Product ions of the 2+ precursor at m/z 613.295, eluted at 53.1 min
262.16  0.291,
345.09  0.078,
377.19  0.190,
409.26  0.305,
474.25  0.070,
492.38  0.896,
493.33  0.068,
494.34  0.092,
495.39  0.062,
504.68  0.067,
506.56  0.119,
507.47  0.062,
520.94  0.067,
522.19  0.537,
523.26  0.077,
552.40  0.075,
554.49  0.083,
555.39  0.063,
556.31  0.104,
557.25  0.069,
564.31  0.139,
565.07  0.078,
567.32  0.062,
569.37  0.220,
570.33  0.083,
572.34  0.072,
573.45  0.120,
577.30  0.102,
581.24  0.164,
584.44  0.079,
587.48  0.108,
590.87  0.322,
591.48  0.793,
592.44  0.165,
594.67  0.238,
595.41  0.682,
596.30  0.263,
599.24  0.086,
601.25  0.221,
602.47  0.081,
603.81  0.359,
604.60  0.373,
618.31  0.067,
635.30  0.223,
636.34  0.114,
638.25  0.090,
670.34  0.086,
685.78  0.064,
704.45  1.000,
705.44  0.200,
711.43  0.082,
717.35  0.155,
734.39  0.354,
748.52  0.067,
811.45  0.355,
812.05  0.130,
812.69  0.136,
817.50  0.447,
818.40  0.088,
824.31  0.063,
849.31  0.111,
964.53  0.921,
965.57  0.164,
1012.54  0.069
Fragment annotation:
377.19	y_3 +SDR
492.38	y_4 +D
591.48	y_5 +V
704.45	y_6 +L
817.50	y_7 +L
964.53	y_8 +F
556.31	y_9^2+ +M(ox)
262.16	b_2 +NM(ox)
409.26	b_3 +F
522.19	b_4 +L
635.30	b_5 +L
734.39	b_6 +V
849.31	b_7 +D
474.25	y_4-H2O
618.31	b_5-NH3
717.35	b_6-NH3
494.34	a_4
604.60	precursor-H2O^2+
493.33	y_4 13C
523.26	b_4 13C
592.44	y_5 13C
636.34	b_5 13C
705.44	y_6 13C
818.40	y_7 13C
965.57	y_8 13C
Rank 1: NM(ox)FLLVDSDR
Estimated probability: 99%
Modifications: oxidation on M2; Chemical formula: C52H84N14O18S; Bond coverage: 7 of 9

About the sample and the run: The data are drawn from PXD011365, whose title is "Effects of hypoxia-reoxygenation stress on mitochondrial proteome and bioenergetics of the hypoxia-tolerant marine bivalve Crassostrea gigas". Organism of origin: Magallana gigas. Sample details: material: gill mitochondria. Protease used: trypsin. Peptides were fragmented with CID. Fragment masses are of low resolution, good to about 0.5 m/z.